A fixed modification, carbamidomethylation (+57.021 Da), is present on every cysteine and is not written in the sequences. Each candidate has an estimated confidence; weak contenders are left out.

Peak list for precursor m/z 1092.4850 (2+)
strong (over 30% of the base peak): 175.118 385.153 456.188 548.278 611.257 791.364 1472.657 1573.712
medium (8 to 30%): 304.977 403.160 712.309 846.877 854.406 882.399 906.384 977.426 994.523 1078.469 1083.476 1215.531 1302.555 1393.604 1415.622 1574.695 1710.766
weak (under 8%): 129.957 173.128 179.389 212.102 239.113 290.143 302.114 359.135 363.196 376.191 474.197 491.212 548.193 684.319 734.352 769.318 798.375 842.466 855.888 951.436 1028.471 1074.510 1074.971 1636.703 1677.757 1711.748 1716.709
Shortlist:
1. [+42.0106]-MQTAHTGLSHTADGADGQTSR (0.99)
Modified residues: acetylation on the N-terminus
Theoretical neutral mass: 2182.9662 Da
Precursor mass error: -4.9 ppm
Matched intensity: 80%
Backbone bonds with an ion: 16 of 20
Organism: Mus musculus
Measured neutral mass: 2182.955 Da
Residues the ladder does not order: M1-Q2, A15-D16, G17-Q18, T19-S20
Fragment matches: 175.118 y1 +R, 363.196 y3 +TS, 548.278 y5 +GQ, 734.352 y7 +AD, 791.364 y8 +G, 906.384 y9 +D, 977.426 y10 +A, 1078.469 y11 +T, 1215.531 y12 +H, 1302.555 y13 +S, 1415.622 y14 +L, 1472.657 y15 +G, 1573.712 y16 +T, 1710.766 y17 +H, 855.888 y17^2, 302.114 b2 +[+42.0106]-MQ, 403.160 b3 +T, 474.197 b4 +A, 611.257 b5 +H, 712.309 b6 +T, 769.318 b7 +G, 882.399 b8 +L, 1393.604 b13, 1636.703 b16 +GAD, 846.877 y17-H2O^2, 385.153 b3-H2O, 456.188 b4-H2O, 951.436 b9-H2O, 1083.476 parent-H2O^2, 239.113 internal HT

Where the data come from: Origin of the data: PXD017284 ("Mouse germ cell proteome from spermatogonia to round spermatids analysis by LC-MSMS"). Taxon: Mus musculus. The sample: material: male germ cells; fraction: fraction 1. The digesting enzyme was trypsin. Which instrument and fragmentation? Q Exactive HF and HCD.